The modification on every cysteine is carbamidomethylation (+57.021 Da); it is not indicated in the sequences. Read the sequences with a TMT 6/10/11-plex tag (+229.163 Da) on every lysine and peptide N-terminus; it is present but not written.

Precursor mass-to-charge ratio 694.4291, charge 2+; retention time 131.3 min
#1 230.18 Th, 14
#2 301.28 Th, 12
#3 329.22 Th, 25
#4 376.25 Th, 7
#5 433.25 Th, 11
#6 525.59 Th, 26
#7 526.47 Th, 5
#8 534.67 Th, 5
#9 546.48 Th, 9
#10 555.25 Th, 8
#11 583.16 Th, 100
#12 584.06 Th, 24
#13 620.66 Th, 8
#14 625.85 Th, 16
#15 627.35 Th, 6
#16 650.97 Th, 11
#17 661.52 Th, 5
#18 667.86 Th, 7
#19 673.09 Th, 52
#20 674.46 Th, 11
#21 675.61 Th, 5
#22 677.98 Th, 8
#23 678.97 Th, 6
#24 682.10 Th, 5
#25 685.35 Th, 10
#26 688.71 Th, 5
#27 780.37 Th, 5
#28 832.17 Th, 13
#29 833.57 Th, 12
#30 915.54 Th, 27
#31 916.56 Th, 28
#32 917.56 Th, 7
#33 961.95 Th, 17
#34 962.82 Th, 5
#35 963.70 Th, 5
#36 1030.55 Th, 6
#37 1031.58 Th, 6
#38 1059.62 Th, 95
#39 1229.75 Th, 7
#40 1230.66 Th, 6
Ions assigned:
301.28  a1
329.22  b1
376.25  y1
433.25  y2
546.48  y3
555.25  b3
627.35  y4-H2O
685.35  prec-H2O^2
833.57  y6
1059.62  y8
What it could be:
#1 VPETSVLGK (confident)
PTMs: only the fixed ones; Mass error: -3.7 ppm; Intensity explained: 31%; Bonds covered: 5 of 8; Source protein: Short/branched chain specific acyl-CoA dehydrogenase, mitochondrial (Acadsb, P70584); Position in protein: 270-278; Observed mass: 1386.844 Da; Order not fixed by the main ion series: P2-E3, T4-V6

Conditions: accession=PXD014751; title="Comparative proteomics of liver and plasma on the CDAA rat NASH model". Material from Rattus norvegicus was analysed. Sample conditions: strain: Han Wistar (RjHan:WI); time: 12 weeks on diet; diet: CDAA and CSAA animals mixed in one TMT plex. Peptides were generated by digestion with trypsin. Precursors were fragmented using CID; instrument: Orbitrap Fusion Lumos. Fragment m/z values are accurate only to about 0.5.